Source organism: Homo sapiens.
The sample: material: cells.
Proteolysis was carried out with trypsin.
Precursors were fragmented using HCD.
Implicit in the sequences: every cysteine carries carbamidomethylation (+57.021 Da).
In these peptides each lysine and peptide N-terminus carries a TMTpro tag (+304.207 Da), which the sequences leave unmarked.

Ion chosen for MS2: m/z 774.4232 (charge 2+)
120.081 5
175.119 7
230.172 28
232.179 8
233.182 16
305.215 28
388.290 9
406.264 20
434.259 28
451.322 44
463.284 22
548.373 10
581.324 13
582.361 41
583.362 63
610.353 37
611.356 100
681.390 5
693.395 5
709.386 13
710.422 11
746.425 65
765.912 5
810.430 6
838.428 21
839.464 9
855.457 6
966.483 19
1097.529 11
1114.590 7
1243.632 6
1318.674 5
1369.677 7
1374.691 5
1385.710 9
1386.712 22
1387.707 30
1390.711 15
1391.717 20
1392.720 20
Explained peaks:
451.322	y1
582.361	y2
710.422	y3
839.464	y4
1114.590	y6
434.259	b1
581.324	b2
709.386	b3
838.428	b4
966.483	b5
1097.529	b6
693.395	y3-NH3
406.264	a1
681.390	a3
810.430	a4
765.912	precursor-NH3++
120.081	Imm-F
305.215	intact tag
Suggested sequence: EFQEQMK, secure, 99%
Chemical formula: C56[13C]14H112N12[15N]4O20S; Error: +0.5 ppm; Explained intensity: 36%; Bonds covered: 6 of 6; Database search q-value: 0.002